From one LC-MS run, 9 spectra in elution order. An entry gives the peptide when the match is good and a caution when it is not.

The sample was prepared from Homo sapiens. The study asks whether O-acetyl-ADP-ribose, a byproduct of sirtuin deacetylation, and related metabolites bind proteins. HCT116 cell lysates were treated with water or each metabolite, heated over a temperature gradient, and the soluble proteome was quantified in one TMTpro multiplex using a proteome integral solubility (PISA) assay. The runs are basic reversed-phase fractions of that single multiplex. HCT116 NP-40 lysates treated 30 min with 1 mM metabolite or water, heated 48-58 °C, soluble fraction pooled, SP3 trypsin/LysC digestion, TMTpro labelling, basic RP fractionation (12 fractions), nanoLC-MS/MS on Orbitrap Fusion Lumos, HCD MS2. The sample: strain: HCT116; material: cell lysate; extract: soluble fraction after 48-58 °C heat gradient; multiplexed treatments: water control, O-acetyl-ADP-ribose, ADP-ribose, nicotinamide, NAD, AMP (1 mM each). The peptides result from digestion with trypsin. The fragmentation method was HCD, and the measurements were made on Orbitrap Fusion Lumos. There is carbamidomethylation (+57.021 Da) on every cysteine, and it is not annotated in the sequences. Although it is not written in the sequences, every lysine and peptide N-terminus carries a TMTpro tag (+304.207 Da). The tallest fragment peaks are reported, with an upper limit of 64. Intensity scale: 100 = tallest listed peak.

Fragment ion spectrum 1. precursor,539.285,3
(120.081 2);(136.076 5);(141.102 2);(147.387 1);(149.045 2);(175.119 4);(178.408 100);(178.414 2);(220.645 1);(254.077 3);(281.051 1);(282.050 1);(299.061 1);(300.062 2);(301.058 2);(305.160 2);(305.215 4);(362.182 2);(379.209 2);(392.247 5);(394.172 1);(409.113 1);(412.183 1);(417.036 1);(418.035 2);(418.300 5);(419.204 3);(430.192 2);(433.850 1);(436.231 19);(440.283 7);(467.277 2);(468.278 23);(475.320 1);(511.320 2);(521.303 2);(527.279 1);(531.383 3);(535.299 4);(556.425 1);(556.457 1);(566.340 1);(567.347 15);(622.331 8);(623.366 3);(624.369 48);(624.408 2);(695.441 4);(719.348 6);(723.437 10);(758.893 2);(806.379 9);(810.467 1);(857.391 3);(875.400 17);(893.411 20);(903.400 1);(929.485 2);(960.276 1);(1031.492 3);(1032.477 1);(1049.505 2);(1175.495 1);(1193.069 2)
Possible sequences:
- YVGVSSD[Dehydrated]SVGGFR [80%]
- YVGVSS[Dehydrated]DSVGGFR [5%]
Peak labels (best match):
120.081 → immonium F
136.076 → immonium Y
175.119 → y1
305.160 → y2-NH3
305.215 → whole tag
362.182 → y3-NH3
379.209 → y3
419.204 → y4-NH3
436.231 → y4
440.283 → a1
468.278 → b1
535.299 → y5
567.347 → b2
622.331 → y6
624.369 → b3
695.441 → a4
719.348 → y7
723.437 → b4
806.379 → y8
810.467 → b5
875.400 → y9-H2O
893.411 → y9
1031.492 → y11-H2O
1032.477 → y11-NH3
1049.505 → y11

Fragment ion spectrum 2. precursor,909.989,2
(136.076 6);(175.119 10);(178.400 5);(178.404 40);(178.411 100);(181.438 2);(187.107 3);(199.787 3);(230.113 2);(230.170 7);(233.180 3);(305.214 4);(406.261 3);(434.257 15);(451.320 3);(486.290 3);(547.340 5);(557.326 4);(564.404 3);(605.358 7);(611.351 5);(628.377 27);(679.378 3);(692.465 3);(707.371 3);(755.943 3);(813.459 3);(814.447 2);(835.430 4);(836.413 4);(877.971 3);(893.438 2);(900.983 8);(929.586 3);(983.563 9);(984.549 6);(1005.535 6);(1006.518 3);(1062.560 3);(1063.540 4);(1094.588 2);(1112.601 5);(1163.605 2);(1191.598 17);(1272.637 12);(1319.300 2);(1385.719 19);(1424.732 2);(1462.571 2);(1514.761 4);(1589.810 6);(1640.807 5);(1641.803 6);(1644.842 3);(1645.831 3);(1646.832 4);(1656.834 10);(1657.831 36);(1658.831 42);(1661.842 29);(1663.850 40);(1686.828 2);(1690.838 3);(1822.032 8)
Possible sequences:
- ELCQ[Deamidated]GLGQPGSVLR [98%]
Peak labels:
175.119 → y1
305.214 → whole tag
406.261 → a1
434.257 → b1
547.340 → b2
611.351 → y6-NH3
628.377 → y6
679.378 → a3
707.371 → b3
813.459 → y8
836.413 → b4
893.438 → b5
900.983 → parent-H2O^2
983.563 → y10
1006.518 → b6
1063.540 → b7
1094.588 → y11-H2O
1112.601 → y11
1163.605 → a8
1191.598 → b8
1272.637 → y12
1385.719 → y13

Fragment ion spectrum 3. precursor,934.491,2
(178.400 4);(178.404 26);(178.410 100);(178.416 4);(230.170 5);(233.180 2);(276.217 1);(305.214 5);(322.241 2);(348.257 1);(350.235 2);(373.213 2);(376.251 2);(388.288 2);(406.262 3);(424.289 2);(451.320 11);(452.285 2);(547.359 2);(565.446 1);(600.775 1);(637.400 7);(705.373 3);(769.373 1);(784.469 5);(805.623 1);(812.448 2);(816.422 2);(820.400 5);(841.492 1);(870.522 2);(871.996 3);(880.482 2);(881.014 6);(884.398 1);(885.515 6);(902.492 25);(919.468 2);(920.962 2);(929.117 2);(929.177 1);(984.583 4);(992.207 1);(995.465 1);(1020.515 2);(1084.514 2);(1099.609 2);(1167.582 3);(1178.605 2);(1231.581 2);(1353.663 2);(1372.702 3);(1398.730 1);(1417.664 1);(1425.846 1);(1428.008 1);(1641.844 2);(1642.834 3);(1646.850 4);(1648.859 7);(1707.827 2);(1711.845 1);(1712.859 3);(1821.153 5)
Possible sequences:
- TM[Oxidation]TDDVTFWK [90%]
Peak labels:
305.214 → whole tag
406.262 → b1
451.320 → y1
637.400 → y2
705.373 → b4-CH4SO
769.373 → b4
784.469 → y3
820.400 → b5-CH4SO
884.398 → b5
885.515 → y4
902.492 → parent-CH4SO^2
919.468 → b6-CH4SO
984.583 → y5
1020.515 → b7-CH4SO
1084.514 → b7
1099.609 → y6
1167.582 → b8-CH4SO
1231.581 → b8
1353.663 → b9-CH4SO
1398.730 → y9-CH4SO
1417.664 → b9

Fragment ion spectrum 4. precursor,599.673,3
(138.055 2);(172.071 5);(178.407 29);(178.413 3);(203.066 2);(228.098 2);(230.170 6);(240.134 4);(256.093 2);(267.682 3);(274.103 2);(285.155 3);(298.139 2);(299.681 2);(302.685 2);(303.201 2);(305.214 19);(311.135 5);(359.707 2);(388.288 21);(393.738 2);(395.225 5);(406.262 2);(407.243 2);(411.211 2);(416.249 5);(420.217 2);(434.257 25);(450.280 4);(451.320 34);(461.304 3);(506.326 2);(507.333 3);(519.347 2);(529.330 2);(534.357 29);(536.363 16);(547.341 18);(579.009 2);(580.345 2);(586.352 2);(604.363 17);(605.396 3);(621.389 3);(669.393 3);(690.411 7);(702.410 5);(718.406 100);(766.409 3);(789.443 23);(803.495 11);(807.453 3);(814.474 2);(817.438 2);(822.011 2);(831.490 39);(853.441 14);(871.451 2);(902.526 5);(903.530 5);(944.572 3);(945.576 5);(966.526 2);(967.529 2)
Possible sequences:
- EIGNIISD[Dehydrated]AM[Oxidation]K [80%]
- EIGNIIS[Dehydrated]DAM[Oxidation]K [10%]
Peak labels (best match):
172.071 → internal GN
256.093 → internal SD[Dehydrated]A
267.682 → y2-CH4SO^2
285.155 → internal IGN
298.139 → internal ISD[Dehydrated]
299.681 → y2^2
305.214 → whole tag
406.262 → a1
434.257 → b1
451.320 → y1
519.347 → a2
529.330 → b2-H2O
534.357 → y2-CH4SO
547.341 → b2
580.345 → y2-H2O
586.352 → b3-H2O
604.363 → b3
605.396 → y3-CH4SO
669.393 → y3
690.411 → a4
702.410 → y4-CH4SO
718.406 → b4
766.409 → y4
789.443 → y5-CH4SO
803.495 → a5
831.490 → b5
853.441 → y5
902.526 → y6-CH4SO
903.530 → y6-CH4SO iso1
944.572 → b6
966.526 → y6
967.529 → y6 iso1

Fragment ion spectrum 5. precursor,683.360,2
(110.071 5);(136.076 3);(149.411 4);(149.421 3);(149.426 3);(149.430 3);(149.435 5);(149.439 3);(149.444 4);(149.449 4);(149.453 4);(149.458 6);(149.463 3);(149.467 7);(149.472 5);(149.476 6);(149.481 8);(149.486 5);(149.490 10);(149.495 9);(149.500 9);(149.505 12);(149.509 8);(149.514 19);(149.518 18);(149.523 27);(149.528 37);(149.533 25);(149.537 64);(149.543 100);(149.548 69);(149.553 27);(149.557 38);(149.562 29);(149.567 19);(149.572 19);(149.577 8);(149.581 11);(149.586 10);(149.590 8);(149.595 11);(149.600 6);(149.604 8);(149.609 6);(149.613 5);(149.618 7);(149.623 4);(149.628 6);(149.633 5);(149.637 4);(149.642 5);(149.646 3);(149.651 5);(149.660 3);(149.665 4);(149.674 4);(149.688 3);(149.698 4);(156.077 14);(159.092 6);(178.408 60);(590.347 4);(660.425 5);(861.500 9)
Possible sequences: unassigned

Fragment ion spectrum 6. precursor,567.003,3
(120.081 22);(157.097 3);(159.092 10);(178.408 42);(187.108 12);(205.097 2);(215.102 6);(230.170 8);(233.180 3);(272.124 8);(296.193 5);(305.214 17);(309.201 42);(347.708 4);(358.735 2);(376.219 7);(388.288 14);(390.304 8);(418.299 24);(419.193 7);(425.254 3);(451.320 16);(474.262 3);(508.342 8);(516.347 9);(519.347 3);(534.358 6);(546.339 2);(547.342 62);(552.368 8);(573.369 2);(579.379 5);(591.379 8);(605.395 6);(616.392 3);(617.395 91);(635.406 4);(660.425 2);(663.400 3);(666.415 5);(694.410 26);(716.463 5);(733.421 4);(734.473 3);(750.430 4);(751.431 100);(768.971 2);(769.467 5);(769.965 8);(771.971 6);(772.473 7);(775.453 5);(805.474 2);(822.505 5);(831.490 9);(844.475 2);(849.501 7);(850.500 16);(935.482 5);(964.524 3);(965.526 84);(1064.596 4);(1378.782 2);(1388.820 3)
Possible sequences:
- IEFGVDVT[Dehydrated]TK [45%]
- IEFGVDVTT[Dehydrated]K [45%]
Peak labels (best match):
120.081 → immonium F
157.097 → internal GV
187.108 → internal VD-CO
205.097 → internal FG
215.102 → internal VD
272.124 → internal GVD
305.214 → whole tag
309.201 → y3-H2O^2
358.735 → y4-H2O^2
390.304 → a1
418.299 → b1
419.193 → internal FGVD
425.254 → y5^2
451.320 → y1
519.347 → a2
534.358 → y2-H2O
547.342 → b2
552.368 → y2
617.395 → y3-H2O
635.406 → y3
666.415 → a3
694.410 → b3
716.463 → y4-H2O
733.421 → b4-H2O
734.473 → y4
751.431 → b4
822.505 → a5
831.490 → y5-H2O
849.501 → y5
850.500 → b5
965.526 → b6
1064.596 → b7

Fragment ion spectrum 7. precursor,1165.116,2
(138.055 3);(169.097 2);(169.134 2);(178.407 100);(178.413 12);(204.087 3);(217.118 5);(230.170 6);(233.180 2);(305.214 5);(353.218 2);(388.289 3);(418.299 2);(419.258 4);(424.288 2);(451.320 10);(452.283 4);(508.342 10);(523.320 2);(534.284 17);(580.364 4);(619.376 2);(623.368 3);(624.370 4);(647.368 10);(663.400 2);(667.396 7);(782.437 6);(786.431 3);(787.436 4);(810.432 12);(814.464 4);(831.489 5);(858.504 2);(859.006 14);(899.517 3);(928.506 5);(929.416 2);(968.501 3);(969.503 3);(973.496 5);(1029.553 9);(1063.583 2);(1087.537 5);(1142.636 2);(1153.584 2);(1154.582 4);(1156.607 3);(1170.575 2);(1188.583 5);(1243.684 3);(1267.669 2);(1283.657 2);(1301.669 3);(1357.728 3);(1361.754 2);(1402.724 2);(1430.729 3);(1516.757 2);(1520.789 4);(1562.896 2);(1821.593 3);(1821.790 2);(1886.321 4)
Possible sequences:
- FATASADGQ[Deamidated]IYIYDGK [90%]
Peak labels:
305.214 → whole tag
424.288 → a1
451.320 → y1
452.283 → b1
508.342 → y2
523.320 → b2
623.368 → y3
624.370 → b3
782.437 → b5
786.431 → y4
899.517 → y5
968.501 → b7
969.503 → b7 iso1
1156.607 → parent-NH3^2
1402.724 → a11
1430.729 → b11

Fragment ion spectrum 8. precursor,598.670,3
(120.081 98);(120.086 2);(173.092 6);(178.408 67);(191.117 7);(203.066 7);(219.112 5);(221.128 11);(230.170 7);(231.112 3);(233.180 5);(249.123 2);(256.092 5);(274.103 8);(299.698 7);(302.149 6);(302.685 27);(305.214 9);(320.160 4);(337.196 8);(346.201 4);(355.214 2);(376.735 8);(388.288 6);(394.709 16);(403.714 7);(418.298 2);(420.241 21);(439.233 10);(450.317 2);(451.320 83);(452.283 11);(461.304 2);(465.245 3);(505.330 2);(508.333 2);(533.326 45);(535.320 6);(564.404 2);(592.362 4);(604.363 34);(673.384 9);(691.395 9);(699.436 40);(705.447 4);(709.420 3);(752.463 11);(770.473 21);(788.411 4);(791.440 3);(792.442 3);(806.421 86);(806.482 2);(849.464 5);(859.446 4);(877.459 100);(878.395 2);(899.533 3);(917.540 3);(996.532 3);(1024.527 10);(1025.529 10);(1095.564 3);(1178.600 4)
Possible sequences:
- DIASDAFATFK [99%]
Peak labels:
120.081 → immonium F
173.092 → internal AT
191.117 → internal AF-CO
203.066 → internal SD
219.112 → internal AF
221.128 → internal TF-CO
231.112 → internal TF-H2O
249.123 → internal TF
256.092 → internal ASD-H2O
274.103 → internal ASD
299.698 → y2^2
302.149 → internal FAT-H2O
305.214 → whole tag
320.160 → internal FAT
376.735 → y4-H2O^2
420.241 → b1
451.320 → y1
505.330 → a2
533.326 → b2
604.363 → b3
673.384 → b4-H2O
691.395 → b4
699.436 → y3
752.463 → y4-H2O
770.473 → y4
788.411 → b5-H2O
806.421 → b5
849.464 → a6
859.446 → b6-H2O
877.459 → b6
899.533 → y5-H2O
917.540 → y5
996.532 → a7
1024.527 → b7
1025.529 → b7 iso1
1095.564 → b8
1178.600 → b9-H2O

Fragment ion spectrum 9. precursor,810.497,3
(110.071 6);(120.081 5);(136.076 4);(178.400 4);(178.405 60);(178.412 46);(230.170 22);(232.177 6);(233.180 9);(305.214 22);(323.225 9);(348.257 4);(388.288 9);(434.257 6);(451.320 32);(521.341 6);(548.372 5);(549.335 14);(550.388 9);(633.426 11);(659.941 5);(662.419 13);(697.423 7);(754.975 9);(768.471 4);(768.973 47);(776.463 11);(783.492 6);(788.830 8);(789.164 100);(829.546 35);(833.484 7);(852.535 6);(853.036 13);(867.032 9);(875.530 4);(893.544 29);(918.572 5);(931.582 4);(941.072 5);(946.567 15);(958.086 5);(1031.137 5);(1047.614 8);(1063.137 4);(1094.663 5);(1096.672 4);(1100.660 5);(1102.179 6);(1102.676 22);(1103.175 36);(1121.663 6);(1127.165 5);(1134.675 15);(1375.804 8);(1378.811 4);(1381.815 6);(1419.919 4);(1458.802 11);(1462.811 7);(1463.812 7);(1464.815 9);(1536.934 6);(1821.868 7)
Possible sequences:
- PFLNGLTGKPVM[Oxidation]VK [99%]
Peak labels:
120.081 → immonium F
305.214 → whole tag
451.320 → y1
521.341 → a2
549.335 → b2
550.388 → y2
633.426 → y3-CH4SO
662.419 → b3
697.423 → y3
768.973 → b9^2
776.463 → b4
789.164 → parent-CH4SO^3
829.546 → y5-CH4SO
833.484 → b5
867.032 → b11^2
875.530 → y11-H2O^2
893.544 → y5
918.572 → a6
941.072 → y12^2
946.567 → b6
1047.614 → b7
1419.919 → y8-CH4SO
1536.934 → b9